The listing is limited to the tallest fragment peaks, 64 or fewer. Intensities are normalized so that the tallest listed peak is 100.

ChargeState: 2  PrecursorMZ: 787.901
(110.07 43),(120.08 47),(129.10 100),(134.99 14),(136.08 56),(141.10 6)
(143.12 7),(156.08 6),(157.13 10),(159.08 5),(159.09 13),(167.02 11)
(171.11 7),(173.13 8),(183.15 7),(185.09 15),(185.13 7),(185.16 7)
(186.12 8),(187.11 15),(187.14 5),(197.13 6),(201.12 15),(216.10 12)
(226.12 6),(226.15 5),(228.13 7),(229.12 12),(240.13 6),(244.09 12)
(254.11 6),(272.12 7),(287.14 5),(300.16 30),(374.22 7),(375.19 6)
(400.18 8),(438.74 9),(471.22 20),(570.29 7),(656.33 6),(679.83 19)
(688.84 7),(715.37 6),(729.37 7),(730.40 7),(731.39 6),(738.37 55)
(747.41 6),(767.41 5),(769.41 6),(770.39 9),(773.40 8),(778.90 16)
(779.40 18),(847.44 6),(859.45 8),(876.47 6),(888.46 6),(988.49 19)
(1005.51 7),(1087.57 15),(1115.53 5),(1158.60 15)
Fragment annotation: [(876.47, "y7"), (438.74, "y7^2+"), (1005.51, "y8 +E"), (731.39, "y13^2+"), (185.09, "b2 +(ac)-AA"), (272.12, "b3 +S"), (400.18, "b4 +Q"), (471.22, "b5 +A"), (570.29, "b6 +V"), (1115.53, "b10"), (679.83, "b12^2+ +SR"), (729.37, "b13^2+ +V"), (730.40, "y6-NH3"), (859.45, "y7-NH3"), (988.49, "y8-NH3"), (1087.57, "y9-NH3"), (1158.60, "y10-NH3"), (254.11, "b3-H2O"), (778.90, "precursor-H2O^2+"), (779.40, "precursor-NH3^2+"), (287.14, "internal ASQ"), (300.16, "internal AVE")]
Best match: (ac)-AASQAVEEMRSRVV
Estimated probability: 99%
Mods: acetylation on the N-terminus | Molecular formula: C64H111N21O23S | Calculated mass: 1573.7882 Da | Intensity explained: 30% | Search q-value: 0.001 | Source protein: DNA-directed RNA polymerases I and III subunit RPAC1 (POLR1C, O15160) | Order not fixed by the main ion series: E8-R10, S11-R12

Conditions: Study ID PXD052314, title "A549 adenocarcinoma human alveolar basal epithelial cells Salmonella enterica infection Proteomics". Species listed for the study: Escherichia coli and Homo sapiens. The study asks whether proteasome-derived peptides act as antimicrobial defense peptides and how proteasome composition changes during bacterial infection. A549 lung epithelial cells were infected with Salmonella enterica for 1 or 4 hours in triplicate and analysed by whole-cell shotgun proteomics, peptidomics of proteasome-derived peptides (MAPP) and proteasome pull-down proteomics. The workflow contained no protease digestion step. Instrument and fragmentation method: Orbitrap Exploris 480, HCD.